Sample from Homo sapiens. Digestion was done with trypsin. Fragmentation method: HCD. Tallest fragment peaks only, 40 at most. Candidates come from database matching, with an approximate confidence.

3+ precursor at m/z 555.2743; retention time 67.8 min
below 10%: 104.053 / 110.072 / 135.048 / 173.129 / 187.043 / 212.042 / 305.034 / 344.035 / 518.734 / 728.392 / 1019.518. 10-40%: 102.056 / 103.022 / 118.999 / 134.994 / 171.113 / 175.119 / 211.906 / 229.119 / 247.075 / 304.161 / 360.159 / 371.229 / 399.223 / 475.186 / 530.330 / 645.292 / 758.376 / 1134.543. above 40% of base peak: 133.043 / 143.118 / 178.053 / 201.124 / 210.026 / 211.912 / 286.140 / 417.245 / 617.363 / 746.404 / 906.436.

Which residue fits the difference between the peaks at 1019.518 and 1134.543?
The gap is 115.025, which matches aspartate (D), residue mass 115.027.

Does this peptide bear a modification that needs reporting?
Yes, list carbamidomethylation on C8.

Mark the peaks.
ion	m/z
y1 +R	175.119
y2 +E	304.161
y3 +L	417.245
y4 +I	530.330
y5 +S	617.363
y6 +E	746.404
y7 +C[+57.0215]	906.436
y8 +I	1019.518
y9 +D	1134.543
b2 +AV	171.113
b3 +D	286.140
b4 +I	399.223
b6 +MD	645.292
b7 +I	758.376
y6-H2O	728.392
a2	143.118
a4	371.229
SI-CO internal	173.129
SI internal	201.124
DI internal	229.119
MD internal	247.075
DIM internal	360.159
DIMD internal	475.186
immonium E	102.056
immonium M	104.053
immonium C(cam)	133.043

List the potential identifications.
AVDIMDIC[+57.0215]ESILER
Confidence: very strong, 99%
Lower-ranked matches: none close

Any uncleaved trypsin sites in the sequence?
Count: 0.

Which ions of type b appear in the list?
b2, b3, b4, b6 and b7.

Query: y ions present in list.
y1, y2, y3, y4, y5, y6, y7, y8 and y9.

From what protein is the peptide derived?
Krueppel-like factor 11 (KLF11, O14901), residues 14 to 27.